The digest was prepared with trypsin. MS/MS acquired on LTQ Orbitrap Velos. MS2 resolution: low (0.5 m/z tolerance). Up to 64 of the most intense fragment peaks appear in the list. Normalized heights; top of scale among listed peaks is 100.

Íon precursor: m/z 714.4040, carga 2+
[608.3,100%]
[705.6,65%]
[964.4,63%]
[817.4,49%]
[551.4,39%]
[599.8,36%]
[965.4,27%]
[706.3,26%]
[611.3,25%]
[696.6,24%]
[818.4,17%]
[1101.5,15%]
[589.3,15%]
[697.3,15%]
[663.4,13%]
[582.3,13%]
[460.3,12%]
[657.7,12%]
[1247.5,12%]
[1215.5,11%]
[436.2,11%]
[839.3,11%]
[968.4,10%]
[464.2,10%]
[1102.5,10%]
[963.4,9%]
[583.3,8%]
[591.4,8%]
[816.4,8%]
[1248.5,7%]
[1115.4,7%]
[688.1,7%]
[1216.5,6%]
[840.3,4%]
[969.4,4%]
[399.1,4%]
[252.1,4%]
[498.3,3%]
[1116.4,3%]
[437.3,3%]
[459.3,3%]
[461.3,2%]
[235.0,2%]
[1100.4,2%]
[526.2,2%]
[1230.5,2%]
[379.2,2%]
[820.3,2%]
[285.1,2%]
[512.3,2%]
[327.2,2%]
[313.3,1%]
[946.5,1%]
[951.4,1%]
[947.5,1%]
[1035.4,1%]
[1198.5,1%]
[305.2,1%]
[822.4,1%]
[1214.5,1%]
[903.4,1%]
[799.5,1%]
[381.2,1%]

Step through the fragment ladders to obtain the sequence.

The precursor at m/z 714.4040 with charge 2+ has a neutral mass of 1426.793 Da.

The y ladder begins at 19.018 (water plus a proton) and is read from the C-terminus:
y? 460.3: +441.3 = an unread stretch
y? 589.3: +129.0 = E
y? 817.4: +228.1 = perhaps D + L/I, or E + V, or M + P, or N + N (order unknown)
y? 964.4: +147.0 = F
y? 1101.5: +137.1 = H
y? 1215.5: +114.0 = N
Taking the last y ion from MH+ leaves 212.3 = perhaps D + P, or L/I + V (order unknown)

We read the b series from the N-terminus, starting from a proton (1.007):
b? 464.2: +463.2 = an unread stretch
b? 611.3: +147.1 = F
b? 839.3: +228.0 = perhaps D + L/I, or E + V, or M + P, or N + N (order unknown)
b? 968.4: +129.1 = E
b? 1115.4: +147.0 = F
b? 1247.5: +132.1 = an unread stretch
Spacing between the final b ion and MH+ minus water: 162.3 = an unread stretch

From these steps alone: <gap 212.3>NHF<gap 228.0>EF<gap 132.1><gap 162.3>.

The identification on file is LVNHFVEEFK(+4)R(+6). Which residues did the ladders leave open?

Gap 212.3 -> LV (212.152)
Gap 228.0 -> VE (228.111)
Gap 132.1 -> K(+4) (132.120)
Gap 162.3 -> R(+6) (162.121)
Calculated mass 1426.797 Da; observed 1426.793 Da.

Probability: 99%
Annotation: a4 436.2, y3 460.3, y3 iso1 461.3, b4 464.2, y8++ 551.4, y4 589.3, y9++ 608.3, b5 611.3, y10++ 657.7, prec-H2O++ 705.6, prec-NH3++ 706.3, y6 817.4, y6 iso1 818.4, b7-NH3 822.4, b7 839.3, b7 iso1 840.3, y7-H2O 946.5, y7 964.4, y7 iso1 965.4, b8 968.4, b8 iso1 969.4, y8 1101.5, y8 iso1 1102.5, b9 1115.4, b9 iso1 1116.4, y9 1215.5, y9 iso1 1216.5, b10 1247.5, b10 iso1 1248.5